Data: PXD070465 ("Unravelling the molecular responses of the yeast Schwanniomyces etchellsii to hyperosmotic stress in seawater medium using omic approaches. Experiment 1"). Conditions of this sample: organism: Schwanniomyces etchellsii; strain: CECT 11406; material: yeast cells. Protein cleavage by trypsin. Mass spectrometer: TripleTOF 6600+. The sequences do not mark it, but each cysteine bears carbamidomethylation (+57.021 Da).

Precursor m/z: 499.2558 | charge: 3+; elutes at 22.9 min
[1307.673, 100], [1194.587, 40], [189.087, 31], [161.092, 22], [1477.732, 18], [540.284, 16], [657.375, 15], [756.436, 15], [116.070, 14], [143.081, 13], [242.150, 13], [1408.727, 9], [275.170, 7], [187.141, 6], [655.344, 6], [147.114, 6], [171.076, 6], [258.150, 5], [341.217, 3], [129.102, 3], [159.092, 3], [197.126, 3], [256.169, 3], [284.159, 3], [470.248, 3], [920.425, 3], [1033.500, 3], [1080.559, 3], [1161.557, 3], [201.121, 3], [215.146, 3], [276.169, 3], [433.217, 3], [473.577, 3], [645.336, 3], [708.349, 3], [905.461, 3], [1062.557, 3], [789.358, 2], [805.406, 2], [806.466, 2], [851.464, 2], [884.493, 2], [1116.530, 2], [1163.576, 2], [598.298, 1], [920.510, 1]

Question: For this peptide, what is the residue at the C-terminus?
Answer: Lysine, i.e. K.

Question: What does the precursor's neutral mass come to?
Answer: 1494.746 Da, from (m/z − 1.00728) × 3.

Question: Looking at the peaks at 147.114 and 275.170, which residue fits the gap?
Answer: The gap is 128.056, which matches glutamine (Q), residue mass 128.059.

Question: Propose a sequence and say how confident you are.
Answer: STLDSWVRFEQK, 0.99

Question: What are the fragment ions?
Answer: y1 (147.11), y2 (275.17), y8²⁺ (540.28), y9 (1194.59), y10 (1307.67), y11 (1408.73), y11³⁺ (470.25), b2 (189.09), y1-H2O (129.10), y10-H2O²⁺ (645.34), b2-H2O (171.08), b3-H2O (284.16), a2 (161.09), int. RFE (433.22), imm W (159.09)